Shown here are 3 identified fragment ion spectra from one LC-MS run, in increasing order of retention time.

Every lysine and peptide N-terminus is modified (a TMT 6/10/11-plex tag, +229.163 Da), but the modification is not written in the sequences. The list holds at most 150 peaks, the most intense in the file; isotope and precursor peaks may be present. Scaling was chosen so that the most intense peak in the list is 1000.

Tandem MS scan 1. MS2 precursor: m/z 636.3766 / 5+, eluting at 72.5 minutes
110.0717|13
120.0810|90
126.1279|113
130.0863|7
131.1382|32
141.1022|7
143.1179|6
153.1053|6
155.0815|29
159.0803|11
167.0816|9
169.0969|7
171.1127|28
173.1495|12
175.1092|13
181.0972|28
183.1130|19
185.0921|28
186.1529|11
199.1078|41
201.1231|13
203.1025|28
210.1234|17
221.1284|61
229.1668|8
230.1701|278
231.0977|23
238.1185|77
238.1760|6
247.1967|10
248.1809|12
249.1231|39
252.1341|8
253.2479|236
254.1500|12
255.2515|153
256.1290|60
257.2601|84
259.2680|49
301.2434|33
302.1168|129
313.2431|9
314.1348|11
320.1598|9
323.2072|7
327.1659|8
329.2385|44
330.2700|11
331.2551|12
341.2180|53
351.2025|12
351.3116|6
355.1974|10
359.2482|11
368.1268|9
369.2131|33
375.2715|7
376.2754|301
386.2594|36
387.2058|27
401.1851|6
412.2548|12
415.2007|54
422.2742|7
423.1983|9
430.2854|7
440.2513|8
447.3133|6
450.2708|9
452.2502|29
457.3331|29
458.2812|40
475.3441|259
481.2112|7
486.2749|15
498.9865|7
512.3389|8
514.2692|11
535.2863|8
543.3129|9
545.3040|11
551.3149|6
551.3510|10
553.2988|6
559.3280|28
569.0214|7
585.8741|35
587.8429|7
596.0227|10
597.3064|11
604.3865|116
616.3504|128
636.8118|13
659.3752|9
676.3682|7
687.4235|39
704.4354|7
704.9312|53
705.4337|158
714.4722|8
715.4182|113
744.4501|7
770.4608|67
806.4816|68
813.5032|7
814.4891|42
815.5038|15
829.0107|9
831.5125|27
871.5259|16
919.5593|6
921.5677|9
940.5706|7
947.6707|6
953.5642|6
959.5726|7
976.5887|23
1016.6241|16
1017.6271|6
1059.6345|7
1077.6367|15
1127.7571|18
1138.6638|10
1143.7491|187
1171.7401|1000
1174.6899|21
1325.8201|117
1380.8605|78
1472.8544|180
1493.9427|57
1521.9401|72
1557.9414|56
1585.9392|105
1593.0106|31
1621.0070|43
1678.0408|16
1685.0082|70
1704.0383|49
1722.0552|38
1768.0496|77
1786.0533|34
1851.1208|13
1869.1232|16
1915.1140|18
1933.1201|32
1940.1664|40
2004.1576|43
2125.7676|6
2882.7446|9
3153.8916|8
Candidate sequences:
#1 VETGVVKPGM[Oxidation]LVTFAPTGLTTEVK, almost certain
Assignments: 120.0810 [immonium F]; 126.1279 [reporter ion]; 131.1382 [reporter ion]; 141.1022 [internal AP-28]; 143.1179 [internal GL-28]; 155.0815 [internal PG]; 169.0969 [internal AP]; 171.1127 [internal GL]; 175.1092 [internal TT-28]; 181.0972 [internal PT-18]; 183.1130 [internal VT-18]; 185.0921 [internal TT-18]; 199.1078 [internal PT]; 201.1231 [internal VT]; 203.1025 [internal TT]; 221.1284 [internal TF-28]; 230.1701 [cleaved tag]; 231.0977 [internal ET]; 238.1185 [internal PTG-18]; 238.1760 [y2^2+]; 249.1231 [internal TF]; 256.1290 [internal PTG]; 301.2434 [a1]; 302.1168 [internal PGM[Oxidation]]; 320.1598 [internal TFA]; 327.1659 [internal APTG]; 329.2385 [b1]; 359.2482 [y1-17]; 369.2131 [internal PTGL]; 376.2754 [y1]; 415.2007 [internal PGM[Oxidation]L]; 430.2854 [a2]; 457.3331 [y2-18]; 458.2812 [b2]; 475.3441 [y2]; 512.3389 [internal KPG]; 514.2692 [internal PGM[Oxidation]LV]; 559.3280 [b3]; 587.8429 [y9^2+]; 604.3865 [y3]; 616.3504 [b4]; 659.3752 [internal KPGM[Oxidation]]; 687.4235 [y4-18]; 705.4337 [y4]; 715.4182 [b5]; 806.4816 [y5]; 814.4891 [b6]; 919.5593 [y6]; 976.5887 [y7]; 1077.6367 [y8]; 1143.7491 [a7]; 1171.7401 [b7]; 1174.6899 [y9]; 1325.8201 [b9]; 1472.8544 [b10]; 1521.9401 [b11-64]; 1557.9414 [a11]; 1585.9392 [b11]; 1621.0070 [b12-64]; 1685.0082 [b12]; 1722.0552 [b13-64]; 1768.0496 [b13-18]; 1786.0533 [b13]; 1869.1232 [b14-64]; 1915.1140 [b14-18]; 1933.1201 [b14]; 1940.1664 [b15-64]; 2004.1576 [b15]

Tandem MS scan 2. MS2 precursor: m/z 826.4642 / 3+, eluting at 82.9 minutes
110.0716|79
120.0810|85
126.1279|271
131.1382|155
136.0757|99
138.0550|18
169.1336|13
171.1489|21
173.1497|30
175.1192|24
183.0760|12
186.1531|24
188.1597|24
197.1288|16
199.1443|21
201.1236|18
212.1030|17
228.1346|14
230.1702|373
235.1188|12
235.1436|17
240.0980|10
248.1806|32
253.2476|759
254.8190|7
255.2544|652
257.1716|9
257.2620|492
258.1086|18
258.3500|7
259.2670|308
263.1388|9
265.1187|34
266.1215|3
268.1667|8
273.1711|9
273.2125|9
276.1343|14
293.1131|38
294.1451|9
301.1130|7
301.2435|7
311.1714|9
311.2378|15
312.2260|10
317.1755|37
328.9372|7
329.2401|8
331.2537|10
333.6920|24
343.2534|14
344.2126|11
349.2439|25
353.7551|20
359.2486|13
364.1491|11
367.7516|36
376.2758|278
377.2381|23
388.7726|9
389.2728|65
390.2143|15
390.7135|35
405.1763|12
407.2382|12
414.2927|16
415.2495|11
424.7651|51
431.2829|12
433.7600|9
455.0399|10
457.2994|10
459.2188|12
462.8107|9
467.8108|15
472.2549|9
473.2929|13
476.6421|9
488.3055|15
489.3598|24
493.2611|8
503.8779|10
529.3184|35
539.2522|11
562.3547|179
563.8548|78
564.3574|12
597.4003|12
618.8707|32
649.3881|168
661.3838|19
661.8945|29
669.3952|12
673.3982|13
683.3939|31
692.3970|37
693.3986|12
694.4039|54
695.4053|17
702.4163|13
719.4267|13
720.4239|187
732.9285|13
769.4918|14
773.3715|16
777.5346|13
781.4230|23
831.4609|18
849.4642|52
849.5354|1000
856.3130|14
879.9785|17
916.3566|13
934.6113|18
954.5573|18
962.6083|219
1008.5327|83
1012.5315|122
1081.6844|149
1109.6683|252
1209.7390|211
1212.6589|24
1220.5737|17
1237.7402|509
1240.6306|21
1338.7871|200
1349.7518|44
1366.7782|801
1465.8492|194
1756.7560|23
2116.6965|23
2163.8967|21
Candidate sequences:
#1 FKDIFQEVYEASWK, almost certain
Assignments: 120.0810 [immonium F]; 126.1279 [reporter ion]; 131.1382 [reporter ion]; 136.0757 [immonium Y]; 230.1702 [cleaved tag]; 235.1436 [internal VY-28]; 240.0980 [internal QE-18]; 258.1086 [internal QE]; 263.1388 [internal VY]; 265.1187 [internal YE-28]; 266.1215 [internal YE-28 M+1]; 273.1711 [y2-17^2+]; 276.1343 [internal FQ]; 293.1131 [internal YE]; 349.2439 [a1]; 359.2486 [y1-17]; 364.1491 [internal YEA]; 367.7516 [b2^2+]; 376.2758 [y1]; 377.2381 [b1]; 405.1763 [internal FQE]; 473.2929 [b4-17^2+]; 562.3547 [y2]; 649.3881 [y3]; 702.4163 [y4-18]; 720.4239 [y4]; 831.4609 [y5-18]; 849.4642 [y5]; 934.6113 [a4]; 962.6083 [b4]; 1012.5315 [y6]; 1081.6844 [a5]; 1109.6683 [b5]; 1209.7390 [a6]; 1237.7402 [b6]; 1240.6306 [y8]; 1338.7871 [a7]; 1349.7518 [b7-17]; 1366.7782 [b7]; 1465.8492 [b8]

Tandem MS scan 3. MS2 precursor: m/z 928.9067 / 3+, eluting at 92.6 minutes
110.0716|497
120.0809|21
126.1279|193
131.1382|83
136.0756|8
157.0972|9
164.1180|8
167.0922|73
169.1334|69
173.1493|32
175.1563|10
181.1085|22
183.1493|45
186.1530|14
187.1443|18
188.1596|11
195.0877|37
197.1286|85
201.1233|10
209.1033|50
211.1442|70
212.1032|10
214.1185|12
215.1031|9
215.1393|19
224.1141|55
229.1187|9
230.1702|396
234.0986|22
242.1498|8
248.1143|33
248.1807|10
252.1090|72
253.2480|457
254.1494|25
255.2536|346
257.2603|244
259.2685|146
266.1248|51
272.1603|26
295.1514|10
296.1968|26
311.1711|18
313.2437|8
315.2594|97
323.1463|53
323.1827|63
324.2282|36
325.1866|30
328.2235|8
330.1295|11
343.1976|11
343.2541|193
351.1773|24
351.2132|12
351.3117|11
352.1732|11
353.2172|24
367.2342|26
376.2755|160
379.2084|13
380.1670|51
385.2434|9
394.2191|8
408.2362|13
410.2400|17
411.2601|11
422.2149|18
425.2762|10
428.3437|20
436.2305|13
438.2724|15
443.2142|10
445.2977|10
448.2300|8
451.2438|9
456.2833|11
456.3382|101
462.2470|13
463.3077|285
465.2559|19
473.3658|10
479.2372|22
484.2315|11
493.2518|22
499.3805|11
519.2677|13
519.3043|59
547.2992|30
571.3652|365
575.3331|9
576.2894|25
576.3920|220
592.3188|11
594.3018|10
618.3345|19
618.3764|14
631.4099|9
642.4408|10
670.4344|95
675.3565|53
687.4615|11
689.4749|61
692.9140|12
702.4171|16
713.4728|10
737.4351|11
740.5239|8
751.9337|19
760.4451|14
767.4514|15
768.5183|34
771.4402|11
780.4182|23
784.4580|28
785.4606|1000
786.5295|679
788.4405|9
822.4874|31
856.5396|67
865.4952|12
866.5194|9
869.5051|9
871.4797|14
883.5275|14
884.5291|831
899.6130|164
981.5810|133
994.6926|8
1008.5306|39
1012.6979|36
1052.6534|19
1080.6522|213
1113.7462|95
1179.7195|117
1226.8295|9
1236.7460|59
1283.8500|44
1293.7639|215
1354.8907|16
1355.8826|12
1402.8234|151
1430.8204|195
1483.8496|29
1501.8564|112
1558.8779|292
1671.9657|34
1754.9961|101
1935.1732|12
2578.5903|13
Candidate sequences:
#1 LIDVDVPVVGGHAGITILPLLSK, almost certain
Assignments: 110.0716 [immonium H]; 126.1279 [reporter ion]; 131.1382 [reporter ion]; 157.0972 [internal VG]; 167.0922 [internal GH-28]; 169.1334 [internal VP-28]; 181.1085 [internal HA-28]; 183.1493 [internal LP-28]; 187.1443 [internal IT-28]; 195.0877 [internal GH]; 197.1286 [internal VP]; 201.1233 [internal LS]; 209.1033 [internal HA]; 211.1442 [internal LP]; 214.1185 [internal VGG]; 215.1031 [internal DV]; 215.1393 [internal IT]; 229.1187 [internal ID]; 230.1702 [cleaved tag]; 242.1498 [internal AGI]; 252.1090 [internal GGH]; 254.1494 [internal GIT-18]; 266.1248 [internal GHA]; 272.1603 [internal GIT]; 296.1968 [internal VPV]; 315.2594 [a1]; 323.1463 [internal GGHA]; 324.2282 [internal ILP]; 328.2235 [internal ITI]; 330.1295 [internal DVD]; 343.1976 [internal AGIT]; 343.2541 [b1]; 351.1773 [internal VGGH]; 353.2172 [internal PVVG]; 376.2755 [y1]; 379.2084 [internal HAGI]; 385.2434 [internal GITI]; 410.2400 [internal PVVGG]; 411.2601 [internal PLLS]; 425.2762 [internal TILP]; 428.3437 [a2]; 443.2142 [internal IDVD]; 445.2977 [y2-18]; 456.3382 [b2]; 463.3077 [y2]; 547.2992 [internal PVVGGH]; 571.3652 [b3]; 576.3920 [y3]; 642.4408 [a4]; 670.4344 [b4]; 689.4749 [y4]; 767.4514 [b5-18]; 768.5183 [y5-18]; 785.4606 [b5]; 786.5295 [y5]; 856.5396 [a6]; 866.5194 [b6-18]; 884.5291 [b6]; 899.6130 [y6]; 981.5810 [b7]; 994.6926 [y7-18]; 1012.6979 [y7]; 1052.6534 [a8]; 1080.6522 [b8]; 1113.7462 [y8]; 1179.7195 [b9]; 1226.8295 [y9]; 1236.7460 [b10]; 1283.8500 [y10]; 1293.7639 [b11]; 1354.8907 [y11]; 1355.8826 [y11 M+1]; 1402.8234 [a12]; 1430.8204 [b12]; 1483.8496 [b13-18]; 1501.8564 [b13]; 1558.8779 [b14]; 1671.9657 [b15]; 1754.9961 [b16-18]

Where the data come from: Biological source: Lathyrus oleraceus subsp. oleraceus. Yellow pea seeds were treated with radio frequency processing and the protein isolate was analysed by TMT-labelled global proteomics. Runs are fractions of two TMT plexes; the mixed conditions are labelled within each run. Experimental condition: material: seed protein isolate. The digesting enzyme was trypsin. Acquisition was done on Q Exactive.